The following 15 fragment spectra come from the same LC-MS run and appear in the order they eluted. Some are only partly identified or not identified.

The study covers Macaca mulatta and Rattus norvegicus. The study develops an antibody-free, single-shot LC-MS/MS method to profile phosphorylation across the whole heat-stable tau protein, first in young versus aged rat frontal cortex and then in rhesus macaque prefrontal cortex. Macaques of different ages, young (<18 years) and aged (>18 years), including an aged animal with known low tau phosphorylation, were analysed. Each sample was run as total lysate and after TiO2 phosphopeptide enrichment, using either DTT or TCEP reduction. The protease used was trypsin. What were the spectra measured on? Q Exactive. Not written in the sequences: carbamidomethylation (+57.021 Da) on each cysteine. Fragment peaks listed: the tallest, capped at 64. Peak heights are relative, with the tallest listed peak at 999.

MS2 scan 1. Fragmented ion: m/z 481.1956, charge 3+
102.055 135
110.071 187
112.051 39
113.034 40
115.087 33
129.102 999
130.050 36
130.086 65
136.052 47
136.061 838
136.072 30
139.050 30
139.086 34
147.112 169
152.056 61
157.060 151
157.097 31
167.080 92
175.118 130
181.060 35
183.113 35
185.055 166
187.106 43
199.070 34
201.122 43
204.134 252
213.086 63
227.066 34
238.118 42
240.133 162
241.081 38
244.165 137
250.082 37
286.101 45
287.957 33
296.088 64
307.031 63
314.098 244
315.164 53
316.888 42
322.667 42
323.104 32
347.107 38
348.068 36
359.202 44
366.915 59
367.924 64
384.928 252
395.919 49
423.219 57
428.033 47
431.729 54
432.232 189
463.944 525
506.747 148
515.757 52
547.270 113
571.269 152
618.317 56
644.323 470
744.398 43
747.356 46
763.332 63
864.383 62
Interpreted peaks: 147.112 -> y1, 204.134 -> y2, 547.270 -> y5, 644.323 -> y6, 322.667 -> y6^2, 515.757 -> y9^2, 129.102 -> y1-18, 130.086 -> y1-17, 187.106 -> y2-17, 315.164 -> y3-18, 506.747 -> y9-18^2, 571.269 -> y10-18^2, 185.055 -> b2-98, 314.098 -> b3-98, 102.055 -> immonium E
Best hit: S[Phospho]DEEEKPDVEGK
P(correct): 99%
Modifications: phosphorylation on S1; Share of listed intensity explained: 41%; Bond coverage: 5 of 11; Residues the ladder does not order: S1-E3, E4-K6, D8-E10

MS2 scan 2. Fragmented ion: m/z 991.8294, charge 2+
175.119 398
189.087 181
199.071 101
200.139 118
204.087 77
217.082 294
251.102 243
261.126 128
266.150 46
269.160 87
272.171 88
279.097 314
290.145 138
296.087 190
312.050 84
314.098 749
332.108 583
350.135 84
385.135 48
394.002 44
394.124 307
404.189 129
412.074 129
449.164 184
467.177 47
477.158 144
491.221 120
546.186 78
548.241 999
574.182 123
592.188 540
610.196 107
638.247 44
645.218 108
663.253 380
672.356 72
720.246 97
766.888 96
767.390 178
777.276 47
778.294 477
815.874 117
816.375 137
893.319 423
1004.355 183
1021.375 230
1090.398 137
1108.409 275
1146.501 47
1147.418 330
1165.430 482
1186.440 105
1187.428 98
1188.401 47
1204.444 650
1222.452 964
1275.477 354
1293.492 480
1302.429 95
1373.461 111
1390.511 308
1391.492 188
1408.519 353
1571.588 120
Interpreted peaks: 175.119 -> y1, 290.145 -> y2, 404.189 -> y3, 491.221 -> y4, 548.241 -> y5, 778.294 -> y7, 893.319 -> y8, 1021.375 -> y9, 1108.409 -> y10, 1165.430 -> y11, 1222.452 -> y12, 1293.492 -> y13, 1408.519 -> y14, 1571.588 -> y15, 412.074 -> b3, 1004.355 -> y9-17, 1090.398 -> y10-18, 1147.418 -> y11-18, 1204.444 -> y12-18, 1275.477 -> y13-18, 638.247 -> y13-18^2, 1390.511 -> y14-18, 1391.492 -> y14-17, 199.071 -> b2-98, 314.098 -> b3-98, 477.158 -> b4-98, 592.188 -> b5-98, 720.246 -> b7-98, 251.102 -> internal-DY-28, 279.097 -> internal-DY, 350.135 -> internal-YDA, 394.124 -> internal-DYD
Best hit: S[Phospho]EDYDAGGSQDDDGSNDR
P(correct): 85%
Alternatives: SEDYDAGGS[Phospho]QDDDGSNDR, probability 15%
Modifications: phosphorylation on S1; Share of listed intensity explained: 72%; Bond coverage: 14 of 17; Residues the ladder does not order: S1-D3

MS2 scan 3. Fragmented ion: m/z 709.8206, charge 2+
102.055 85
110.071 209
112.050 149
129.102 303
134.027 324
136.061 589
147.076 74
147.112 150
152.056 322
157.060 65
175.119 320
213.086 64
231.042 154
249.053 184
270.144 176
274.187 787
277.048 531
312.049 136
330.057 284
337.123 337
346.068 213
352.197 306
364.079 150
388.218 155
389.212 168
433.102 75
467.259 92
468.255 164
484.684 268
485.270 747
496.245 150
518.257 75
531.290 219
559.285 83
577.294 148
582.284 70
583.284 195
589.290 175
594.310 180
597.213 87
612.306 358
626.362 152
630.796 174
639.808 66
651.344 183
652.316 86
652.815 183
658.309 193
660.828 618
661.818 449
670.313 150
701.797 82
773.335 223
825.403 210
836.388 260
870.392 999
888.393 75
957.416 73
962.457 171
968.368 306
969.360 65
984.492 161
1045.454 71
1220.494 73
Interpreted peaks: 147.112 -> y1, 388.218 -> y4, 485.270 -> y5, 496.245 -> b5, 583.284 -> b6, 670.313 -> b7, 129.102 -> y1-18, 467.259 -> y5-18, 651.344 -> y7-98, 825.403 -> y9-98, 962.457 -> y10-98, 157.060 -> b2-18, 270.144 -> b3-18, 836.388 -> b9-98, 147.076 -> a2, 468.255 -> a5, 660.828 -> p-98^2, 110.071 -> immonium H
Best hit: SSIAHSSPS[Phospho]PPGSK
P(correct): 98%
Modifications: phosphorylation on S9; Share of listed intensity explained: 28%; Bond coverage: 6 of 13; Residues the ladder does not order: S1-H5, P8-S9, P11-S13

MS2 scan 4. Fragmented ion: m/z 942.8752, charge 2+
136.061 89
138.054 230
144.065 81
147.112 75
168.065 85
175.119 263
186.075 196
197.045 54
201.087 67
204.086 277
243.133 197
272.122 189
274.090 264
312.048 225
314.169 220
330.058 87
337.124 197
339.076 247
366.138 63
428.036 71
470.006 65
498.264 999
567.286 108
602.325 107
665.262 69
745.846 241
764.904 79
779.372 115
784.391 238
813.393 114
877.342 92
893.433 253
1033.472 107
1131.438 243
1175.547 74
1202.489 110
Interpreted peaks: 175.119 -> y1, 498.264 -> y4, 665.262 -> y5, 877.342 -> y7, 243.133 -> b2, 314.169 -> b3, 1131.438 -> y11-98, 272.122 -> internal-EAA
Best hit: LEAAEAAGGAS[Phospho]PDS[Phospho]PPER
P(correct): 90%
Modifications: phosphorylation on S11 and phosphorylation on S14; Share of listed intensity explained: 37%; Bond coverage: 6 of 17; From protein: CACN subunit beta associated regulatory protein (CBARP, A0A1D5QX20); Residues the ladder does not order: L1-E2, A4-S11, P12-D13, P15-E17

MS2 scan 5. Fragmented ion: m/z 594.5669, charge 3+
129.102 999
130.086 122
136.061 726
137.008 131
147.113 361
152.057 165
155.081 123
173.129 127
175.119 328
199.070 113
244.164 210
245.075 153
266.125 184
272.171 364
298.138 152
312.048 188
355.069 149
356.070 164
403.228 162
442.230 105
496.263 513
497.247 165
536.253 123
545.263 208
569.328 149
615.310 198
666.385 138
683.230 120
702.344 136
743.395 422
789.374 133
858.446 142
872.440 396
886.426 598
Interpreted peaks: 175.119 -> y1, 403.228 -> y3, 615.310 -> y5, 702.344 -> y6, 789.374 -> y7, 886.426 -> y8
Best hit: S[Phospho]SDEENGPPSSPDLDR
P(correct): 45%
Alternatives: SS[Phospho]DEENGPPSSPDLDR, probability 45%

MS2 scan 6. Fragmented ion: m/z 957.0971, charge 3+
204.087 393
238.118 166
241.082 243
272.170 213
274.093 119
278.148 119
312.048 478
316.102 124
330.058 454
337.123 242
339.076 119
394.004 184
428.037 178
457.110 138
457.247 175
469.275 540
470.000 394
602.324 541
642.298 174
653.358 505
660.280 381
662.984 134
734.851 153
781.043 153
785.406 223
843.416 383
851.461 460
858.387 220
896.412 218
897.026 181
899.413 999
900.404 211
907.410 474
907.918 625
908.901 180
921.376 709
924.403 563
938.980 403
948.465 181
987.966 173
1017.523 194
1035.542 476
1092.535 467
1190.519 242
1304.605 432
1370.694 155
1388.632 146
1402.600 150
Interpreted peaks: 469.275 -> y4, 653.358 -> y6, 851.461 -> y8, 1035.542 -> y10, 602.324 -> y12^2, 660.280 -> b6, 899.413 -> b9, 1402.600 -> b14, 1017.523 -> y10-18, 1304.605 -> b14-98
Best hit: ASDEKEPAAPAS[Phospho]PAPS[Phospho]PAPSPTPSPPQK
P(correct): 85%
Alternatives: ASDEKEPAAPAS[Phospho]PAPSPAPS[Phospho]PTPSPPQK, probability 5%
Modifications: phosphorylation on S12 and phosphorylation on S16; Share of listed intensity explained: 32%; Bond coverage: 8 of 27; Residues the ladder does not order: A1-E6, P7-A9, P10-A14, P15-S16, P17-A18, P19-S20, P21-T22, P23-S24, P25-K28

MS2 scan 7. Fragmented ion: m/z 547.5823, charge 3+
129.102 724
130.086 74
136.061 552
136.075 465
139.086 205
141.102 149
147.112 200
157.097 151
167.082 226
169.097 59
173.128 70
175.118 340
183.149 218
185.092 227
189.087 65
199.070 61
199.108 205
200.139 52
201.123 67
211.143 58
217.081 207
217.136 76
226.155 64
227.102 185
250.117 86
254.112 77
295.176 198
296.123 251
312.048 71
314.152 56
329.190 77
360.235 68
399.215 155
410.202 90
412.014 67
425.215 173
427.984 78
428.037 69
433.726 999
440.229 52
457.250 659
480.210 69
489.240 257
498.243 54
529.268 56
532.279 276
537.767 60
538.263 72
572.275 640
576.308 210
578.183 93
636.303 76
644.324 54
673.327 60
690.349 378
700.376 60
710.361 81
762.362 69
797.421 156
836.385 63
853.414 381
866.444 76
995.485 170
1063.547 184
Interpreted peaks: 175.118 -> y1, 360.235 -> y3, 576.308 -> y5, 690.349 -> y6, 853.414 -> y7, 1063.547 -> y9, 532.279 -> y9^2, 185.092 -> b2, 578.183 -> b5, 673.327 -> y6-17, 836.385 -> y7-17, 167.082 -> b2-18, 254.112 -> b3-98, 480.210 -> b5-98, 157.097 -> a2, 136.075 -> immonium Y
Best hit: SPS[Phospho]PEPIYNSEGKR
P(correct): 50%
Alternatives: S[Phospho]PSPEPIYNSEGKR, probability 45%

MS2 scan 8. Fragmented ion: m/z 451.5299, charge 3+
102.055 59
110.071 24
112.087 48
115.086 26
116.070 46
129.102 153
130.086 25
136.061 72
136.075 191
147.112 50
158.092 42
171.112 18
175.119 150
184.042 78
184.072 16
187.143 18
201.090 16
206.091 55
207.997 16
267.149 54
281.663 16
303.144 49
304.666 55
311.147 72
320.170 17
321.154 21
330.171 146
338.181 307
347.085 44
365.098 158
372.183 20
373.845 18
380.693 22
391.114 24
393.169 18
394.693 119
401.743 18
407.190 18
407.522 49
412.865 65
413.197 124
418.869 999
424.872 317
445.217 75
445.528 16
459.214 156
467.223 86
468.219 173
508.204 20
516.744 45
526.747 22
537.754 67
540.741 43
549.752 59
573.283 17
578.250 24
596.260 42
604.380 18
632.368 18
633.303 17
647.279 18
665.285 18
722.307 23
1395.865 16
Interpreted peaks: 175.119 -> y1, 338.181 -> y2, 467.223 -> y3, 596.260 -> y4, 320.170 -> b2, 267.149 -> b4^2, 508.204 -> b8^2, 158.092 -> y1-17, 321.154 -> y2-17, 578.250 -> y4-18, 665.285 -> y5-98, 722.307 -> y6-98, 468.219 -> y8-98^2, 303.144 -> b2-17, 573.283 -> b5-17, 330.171 -> b6-98^2, 394.693 -> b7-98^2, 459.214 -> b8-98^2, 540.741 -> b9-98^2, 418.869 -> p-98^3, 445.528 -> p-18^3, 102.055 -> immonium E, 112.087 -> immonium R-17, 136.075 -> immonium Y
Best hit: YRGRGS[Phospho]EEYR
P(correct): 99%
Modifications: phosphorylation on S6; Share of listed intensity explained: 58%; Bond coverage: 6 of 9; Residues the ladder does not order: Y1-R2, G3-R4, G5-S6

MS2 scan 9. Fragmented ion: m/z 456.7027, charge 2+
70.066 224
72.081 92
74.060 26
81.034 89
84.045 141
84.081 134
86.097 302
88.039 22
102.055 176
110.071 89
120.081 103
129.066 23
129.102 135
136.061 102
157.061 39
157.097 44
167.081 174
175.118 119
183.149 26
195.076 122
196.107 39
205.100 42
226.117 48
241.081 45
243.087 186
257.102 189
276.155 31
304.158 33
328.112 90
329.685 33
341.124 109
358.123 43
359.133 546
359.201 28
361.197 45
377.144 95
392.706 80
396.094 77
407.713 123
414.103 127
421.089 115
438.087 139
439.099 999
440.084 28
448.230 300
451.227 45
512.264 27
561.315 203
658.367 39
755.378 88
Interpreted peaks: 175.118 -> y1, 361.197 -> y2, 448.230 -> y3, 561.315 -> y4, 658.367 -> y5, 329.685 -> y5^2, 157.061 -> b2-98, 407.713 -> p-98^2, 70.066 -> immonium P, 86.097 -> immonium L/I
Best hit: SS[Phospho]PLSWR
P(correct): 80%
Alternatives: S[Phospho]SPLSWR, probability 15%

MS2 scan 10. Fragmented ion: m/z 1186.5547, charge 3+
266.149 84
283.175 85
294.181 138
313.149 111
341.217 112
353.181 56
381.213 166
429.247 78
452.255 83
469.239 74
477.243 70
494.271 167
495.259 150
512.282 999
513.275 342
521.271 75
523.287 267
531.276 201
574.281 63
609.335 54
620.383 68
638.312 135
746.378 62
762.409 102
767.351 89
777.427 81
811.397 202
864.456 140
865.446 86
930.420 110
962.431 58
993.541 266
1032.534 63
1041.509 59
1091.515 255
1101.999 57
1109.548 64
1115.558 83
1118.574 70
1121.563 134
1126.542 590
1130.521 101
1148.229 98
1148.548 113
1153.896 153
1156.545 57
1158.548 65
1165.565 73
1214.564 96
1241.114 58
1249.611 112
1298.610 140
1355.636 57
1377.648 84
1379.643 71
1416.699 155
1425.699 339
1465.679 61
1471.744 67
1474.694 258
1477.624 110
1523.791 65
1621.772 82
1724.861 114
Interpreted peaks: 294.181 -> y2, 381.213 -> y3, 452.255 -> y4, 523.287 -> y5, 638.312 -> y6, 767.351 -> y7, 930.420 -> y8, 1126.542 -> y10, 1477.624 -> y13, 1101.999 -> y19^2, 1214.564 -> y21^2, 1298.610 -> y23^2, 1377.648 -> y25^2, 1474.694 -> y27^2, 429.247 -> b4, 962.431 -> b9, 1130.521 -> b11, 1355.636 -> b13, 1379.643 -> y13-98, 1165.565 -> y21-98^2, 1249.611 -> y23-98^2, 1425.699 -> y27-98^2, 1465.679 -> y27-18^2, 283.175 -> b3-18, 512.282 -> b5-98, 609.335 -> b6-98, 777.427 -> b8-98, 864.456 -> b9-98, 1032.534 -> b11-98, 1153.896 -> p-98^3, 266.149 -> internal-PPA, 353.181 -> internal-PPAS, 521.271 -> internal-PPASPA
Best hit: AKTQT[Phospho]PPASPAPQPTEERLPSS[Phospho]PVYEDAASFK
P(correct): 70%
Alternatives: AKTQT[Phospho]PPASPAPQPTEERLPS[Phospho]SPVYEDAASFK, probability 10%
From protein: Src substrate cortactin (CTTN, A0A1D5RDP4)

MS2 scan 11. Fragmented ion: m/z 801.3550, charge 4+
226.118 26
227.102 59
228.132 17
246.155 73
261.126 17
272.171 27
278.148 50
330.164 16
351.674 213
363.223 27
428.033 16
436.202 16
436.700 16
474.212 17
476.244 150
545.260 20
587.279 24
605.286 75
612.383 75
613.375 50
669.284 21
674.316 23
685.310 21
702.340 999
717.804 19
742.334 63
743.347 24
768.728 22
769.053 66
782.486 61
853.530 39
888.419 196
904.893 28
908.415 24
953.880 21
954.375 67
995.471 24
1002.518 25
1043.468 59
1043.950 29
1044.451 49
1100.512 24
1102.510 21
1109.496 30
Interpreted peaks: 246.155 -> y2, 476.244 -> y4, 605.286 -> y5, 702.340 -> y6, 351.674 -> y6^2, 888.419 -> y7, 474.212 -> b4, 545.260 -> b5, 953.880 -> b17^2, 587.279 -> y5-18, 685.310 -> y6-17, 436.202 -> y7-17^2, 742.334 -> b7-98, 669.284 -> b12-98^2, 717.804 -> b13-98^2, 904.893 -> b17-98^2, 227.102 -> internal-PE, 436.700 -> y7-17^2 iso1
Best hit: SEKEAQS[Phospho]PS[Phospho]PPHPVSMGPPTLWPETEAR
P(correct): 80%

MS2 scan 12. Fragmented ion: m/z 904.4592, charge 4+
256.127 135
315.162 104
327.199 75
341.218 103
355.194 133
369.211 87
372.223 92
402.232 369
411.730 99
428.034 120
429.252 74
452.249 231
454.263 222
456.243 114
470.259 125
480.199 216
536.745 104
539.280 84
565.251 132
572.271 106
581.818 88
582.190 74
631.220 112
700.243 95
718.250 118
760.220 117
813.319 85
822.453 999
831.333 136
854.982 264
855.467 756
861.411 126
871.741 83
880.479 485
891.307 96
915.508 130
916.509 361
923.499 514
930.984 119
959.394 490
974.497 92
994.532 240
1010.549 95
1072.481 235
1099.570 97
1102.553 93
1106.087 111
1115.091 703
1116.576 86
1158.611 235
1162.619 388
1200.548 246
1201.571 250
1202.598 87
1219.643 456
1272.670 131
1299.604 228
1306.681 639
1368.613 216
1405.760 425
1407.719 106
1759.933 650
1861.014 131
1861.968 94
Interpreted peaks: 822.453 -> y7, 411.730 -> y7^2, 923.499 -> y8, 994.532 -> y9, 1162.619 -> y11, 581.818 -> y11^2, 1219.643 -> y12, 1306.681 -> y13, 1405.760 -> y14, 1759.933 -> y18, 880.479 -> y18^2, 930.984 -> y19^2, 1115.091 -> y23^2, 1158.611 -> y24^2, 631.220 -> b6, 718.250 -> b7, 831.333 -> b8, 959.394 -> b9, 480.199 -> b9^2, 1072.481 -> b10, 536.745 -> b10^2, 565.251 -> b11^2, 1200.548 -> b12, 1299.604 -> b13, 700.243 -> b7-18, 813.319 -> b8-18, 861.411 -> b9-98, 974.497 -> b10-98, 1102.553 -> b12-98, 1368.613 -> b14-18, 1106.087 -> b24-98^2, 256.127 -> internal-PAS, 315.162 -> internal-GAVS, 341.218 -> internal-LGAV, 355.194 -> internal-AVSP, 369.211 -> internal-PASL, 454.263 -> internal-PTGVV, 470.259 -> internal-PGTLT, 539.280 -> internal-PAATPT
Best hit: AHSS[Phospho]PASLQLGAVSPGTLTPTGVVSGPAATPTAQHLR
P(correct): 70%
Alternatives: AHS[Phospho]SPASLQLGAVSPGTLTPTGVVSGPAATPTAQHLR, probability 15%

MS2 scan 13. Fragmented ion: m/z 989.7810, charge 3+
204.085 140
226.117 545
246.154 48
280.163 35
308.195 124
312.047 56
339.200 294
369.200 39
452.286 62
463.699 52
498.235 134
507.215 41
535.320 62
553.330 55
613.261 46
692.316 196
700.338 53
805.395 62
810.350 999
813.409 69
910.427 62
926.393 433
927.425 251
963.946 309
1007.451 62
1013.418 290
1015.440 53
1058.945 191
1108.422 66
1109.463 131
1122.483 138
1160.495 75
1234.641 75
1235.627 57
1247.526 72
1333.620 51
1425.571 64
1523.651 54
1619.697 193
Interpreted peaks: 369.200 -> y3, 498.235 -> y4, 613.261 -> y5, 926.393 -> y8, 463.699 -> y8^2, 1013.418 -> y9, 507.215 -> y9^2, 1160.495 -> y10, 1247.526 -> y11, 1058.945 -> y20-98^2, 1109.463 -> y21-98^2, 280.163 -> b3-18, 339.200 -> internal-PQL, 452.286 -> internal-PQLL, 553.330 -> internal-PQLLT
Best hit: TVPQLLTPGLMGES[Phospho]SESFSPSEDEGHR
P(correct): 40%
Alternatives: TVPQLLTPGLMGESS[Phospho]ESFSPSEDEGHR, probability 40%; TVPQLLT[Phospho]PGLMGESSESFSPSEDEGHR, probability 5%

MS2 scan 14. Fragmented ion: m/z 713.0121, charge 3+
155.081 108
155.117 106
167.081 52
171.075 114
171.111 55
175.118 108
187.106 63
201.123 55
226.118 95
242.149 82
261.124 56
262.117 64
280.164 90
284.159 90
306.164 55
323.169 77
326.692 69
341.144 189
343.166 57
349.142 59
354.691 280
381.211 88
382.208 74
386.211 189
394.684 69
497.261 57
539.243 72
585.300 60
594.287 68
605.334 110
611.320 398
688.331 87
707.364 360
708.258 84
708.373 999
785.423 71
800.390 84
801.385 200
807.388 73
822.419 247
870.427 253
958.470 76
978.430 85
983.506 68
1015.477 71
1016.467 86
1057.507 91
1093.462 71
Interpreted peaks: 175.118 -> y1, 386.211 -> y3, 611.320 -> y5, 306.164 -> y5^2, 708.373 -> y6, 354.691 -> y6^2, 822.419 -> y7, 585.300 -> y10^2, 807.388 -> y14-18^2, 280.164 -> b3-98, 594.287 -> b7-98, 707.364 -> b8-98, 870.427 -> b9-98, 983.506 -> b10-98, 201.123 -> internal-LS, 226.118 -> internal-PQ, 262.117 -> internal-FN, 323.169 -> internal-PPQ, 341.144 -> internal-PAGD
Best hit: S[Phospho]LPAGDALYLSFNPPQPNR
P(correct): 75%
Alternatives: SLPAGDALYLS[Phospho]FNPPQPNR, probability 25%

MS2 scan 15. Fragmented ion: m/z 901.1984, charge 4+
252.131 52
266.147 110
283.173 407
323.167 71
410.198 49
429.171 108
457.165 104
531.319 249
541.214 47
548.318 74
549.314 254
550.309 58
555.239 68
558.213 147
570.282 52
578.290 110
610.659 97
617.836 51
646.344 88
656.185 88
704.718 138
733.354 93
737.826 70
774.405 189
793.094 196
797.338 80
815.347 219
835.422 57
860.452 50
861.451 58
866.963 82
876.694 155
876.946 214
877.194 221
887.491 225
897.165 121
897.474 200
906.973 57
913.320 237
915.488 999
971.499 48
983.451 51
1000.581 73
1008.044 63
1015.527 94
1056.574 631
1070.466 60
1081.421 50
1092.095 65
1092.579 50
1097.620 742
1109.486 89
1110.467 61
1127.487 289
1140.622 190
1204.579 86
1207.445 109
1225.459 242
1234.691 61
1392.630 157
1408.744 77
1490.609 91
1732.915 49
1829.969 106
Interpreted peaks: 531.319 -> y5, 646.344 -> y6, 774.405 -> y7, 887.491 -> y8, 1000.581 -> y9, 1097.620 -> y10, 549.314 -> y10^2, 1234.691 -> y11, 617.836 -> y11^2, 1408.744 -> y13, 1732.915 -> y16, 866.963 -> y16^2, 1829.969 -> y17, 915.488 -> y17^2, 610.659 -> y17^3, 1008.044 -> y19^2, 1056.574 -> y20^2, 704.718 -> y20^3, 1092.095 -> y21^2, 1140.622 -> y22^2, 793.094 -> y23^3, 656.185 -> b5, 913.320 -> b7, 457.165 -> b7^2, 1081.421 -> b9, 541.214 -> b9^2, 1225.459 -> b11, 1490.609 -> b14, 906.973 -> y17-17^2, 558.213 -> b5-98, 815.347 -> b7-98, 983.451 -> b9-98, 1070.466 -> b10-98, 1127.487 -> b11-98, 1207.445 -> b11-18, 1392.630 -> b14-98, 876.694 -> p-98^4, 252.131 -> internal-GPP, 266.147 -> internal-PPA, 283.173 -> internal-PGK, 323.167 -> internal-GPPA, 410.198 -> internal-PASGP, 548.318 -> internal-PPAPGK, 876.946 -> p-98^4 iso1, 877.194 -> p-98^4 iso2
Best hit: [Gln->pyro-Glu]-QES[Phospho]FTKEPASGPPAPGKPPNISSHPLLQDLAATR
P(correct): 75%
Alternatives: [Gln->pyro-Glu]-QESFT[Phospho]KEPASGPPAPGKPPNISSHPLLQDLAATR, probability 25%